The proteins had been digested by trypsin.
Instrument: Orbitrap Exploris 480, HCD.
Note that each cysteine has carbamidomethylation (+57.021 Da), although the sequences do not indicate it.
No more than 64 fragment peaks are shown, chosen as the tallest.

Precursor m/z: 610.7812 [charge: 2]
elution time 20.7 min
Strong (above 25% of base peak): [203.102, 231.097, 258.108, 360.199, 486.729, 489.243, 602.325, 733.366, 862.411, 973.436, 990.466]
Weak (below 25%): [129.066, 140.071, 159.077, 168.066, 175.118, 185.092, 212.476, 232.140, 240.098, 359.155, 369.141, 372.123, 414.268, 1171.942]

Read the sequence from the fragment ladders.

The precursor, m/z 610.7812 with charge state 2+, has neutral mass 1219.548 Da.

y series, read from the C-terminus, starting from water plus a proton (19.018):
y1 175.118: +156.100 = R
y2 232.140: +57.022 = G
y3 360.199: +128.059 = Q
y4 489.243: +129.044 = E
y5 602.325: +113.082 = L/I
y6 733.366: +131.041 = M
y7 862.411: +129.045 = E
y8 990.466: +128.055 = Q
Spacing between the final y ion and MH+: 230.09 = tentatively E + T, or M + V, order unknown

b series, N-terminal end first, starting from the mass of a proton (1.007):
b2 231.097: +230.090 = tentatively E + T, or M + V, order unknown
b3 359.155: +128.058 = Q

From these steps alone: <230.090>QEMLEQGR. Each L may be isoleucine.

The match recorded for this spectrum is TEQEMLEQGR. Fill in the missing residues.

230.090: TE, 230.090 by calculation
The peptide's calculated mass is 1219.550 Da.

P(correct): 99%
Annotation: 203.102 a2+ | 733.366 y6+ | 990.466 y8+ | 862.411 y7+ | 489.243 y4+ | 231.097 b2+ | 602.325 y5+ | 486.729 y8-H2O++ | 973.436 y8-NH3+ | 360.199 y3+ | 258.108 internal EQ | 232.140 y2+ | 240.098 internal EQ-H2O | 175.118 y1+ | 359.155 b3+